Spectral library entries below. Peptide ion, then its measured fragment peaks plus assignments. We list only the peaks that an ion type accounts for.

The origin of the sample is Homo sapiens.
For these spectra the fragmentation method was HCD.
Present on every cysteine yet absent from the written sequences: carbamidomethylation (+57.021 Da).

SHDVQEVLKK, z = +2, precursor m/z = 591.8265
(101.07,7) (immonium Q)
(102.06,4) (immonium E)
(110.07,23) (immonium H)
(129.10,100) (y1-H2O)
(130.09,20) (y1-NH3)
(147.11,38) (y1)
(197.10,12) (a2)
(207.09,5) (b2-H2O)
(225.10,67) (b2)
(242.19,9) (LK internal)
(258.11,4) (QE internal)
(275.21,17) (y2)
(340.12,25) (b3)
(357.18,7) (VQE internal)
(388.29,8) (y3)
(439.19,8) (b4)
(472.20,10) (DVQE internal)
(510.26,46) (b9-NH3++)
(548.31,12) (y9++)
(567.25,7) (b5)
(696.29,16) (b6)
(744.46,5) (y6)
(795.36,12) (b7)
(843.52,8) (y7)
(908.44,6) (b8)
(958.56,23) (y8)
Confidence: 0.99

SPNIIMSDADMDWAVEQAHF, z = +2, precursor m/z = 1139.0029
(185.09,21) (b2)
(200.14,12) (NI-CO internal)
(212.10,20) (PN internal)
(228.13,9) (NI internal)
(281.12,7) (b3-H2O)
(299.14,45) (b3)
(303.15,26) (y2)
(325.19,23) (PNI internal)
(341.22,7) (NII internal)
(374.18,8) (y3)
(384.22,60) (a4)
(394.21,8) (b4-H2O)
(395.19,9) (b4-NH3)
(412.22,100) (b4)
(438.27,8) (PNII internal)
(497.31,20) (a5)
(502.24,12) (y4)
(507.29,8) (b5-H2O)
(525.30,46) (b5)
(613.27,11) (y5-H2O)
(631.28,33) (y5)
(638.33,7) (b6-H2O)
(639.32,5) (b6-NH3)
(656.34,13) (b6)
(730.35,22) (y6)
(801.39,21) (y7)
(858.41,5) (b8)
(987.47,28) (y8)
(1044.46,5) (b10)
(1102.49,13) (y9)
(1233.53,18) (y10)
(1348.56,17) (y11)
(1419.60,25) (y12)
(1534.63,17) (y13)
(1621.66,54) (y14)
(1734.70,5) (y15-H2O)
(1752.70,69) (y15)
(1847.78,6) (y16-H2O)
(1865.79,43) (y16)
(1978.88,5) (y17)
Confidence: 0.99